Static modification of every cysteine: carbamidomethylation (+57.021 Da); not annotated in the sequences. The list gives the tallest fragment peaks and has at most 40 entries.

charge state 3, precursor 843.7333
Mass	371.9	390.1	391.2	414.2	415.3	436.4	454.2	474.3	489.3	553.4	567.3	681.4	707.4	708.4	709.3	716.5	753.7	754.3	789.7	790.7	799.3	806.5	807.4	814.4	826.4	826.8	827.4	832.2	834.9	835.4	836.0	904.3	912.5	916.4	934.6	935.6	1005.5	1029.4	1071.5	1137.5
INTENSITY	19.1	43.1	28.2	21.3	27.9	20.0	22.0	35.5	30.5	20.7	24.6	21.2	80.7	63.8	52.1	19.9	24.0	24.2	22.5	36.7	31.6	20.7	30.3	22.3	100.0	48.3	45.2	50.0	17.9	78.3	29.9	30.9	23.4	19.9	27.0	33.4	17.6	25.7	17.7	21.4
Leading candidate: QQAELETTHTEQQAQVSMVSQR [0.90]
Modifications: none
Chemical formula: C102H169N33O40S
Theoretical neutral mass: 2528.1925 Da
Cleavages seen: 8 of 21
Protein: Band 7 domain-containing protein (AB1Y20_005314, A0AB34J5H4)
Measured neutral mass: 2528.178 Da
Order not shown by the fragments: A3-Q12, S17-M18, S20-R22
Marked peaks:
m/z 390.1: y3 +SQR
m/z 489.3: y4 +V
m/z 707.4: y6 +SM
m/z 806.5: y7 +V
m/z 934.6: y8 +Q
m/z 1005.5: y9 +A
m/z 567.3: y10(2+) +Q
m/z 1137.5: y20(2+)
m/z 553.4: b5-NH3
m/z 681.4: b6-H2O
m/z 916.4: y16(2+) or y8-H2O

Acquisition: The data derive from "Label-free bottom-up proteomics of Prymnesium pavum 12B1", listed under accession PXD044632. The sample analysed here came from Prymnesium parvum. Sample details: strain: 12B1; material: lyophilized cell pellet; extract: tryptic peptides (urea/SDS lysate). Protease: trypsin. Run on Orbitrap Fusion, fragmented with CID. Fragment m/z values are accurate only to about 0.5.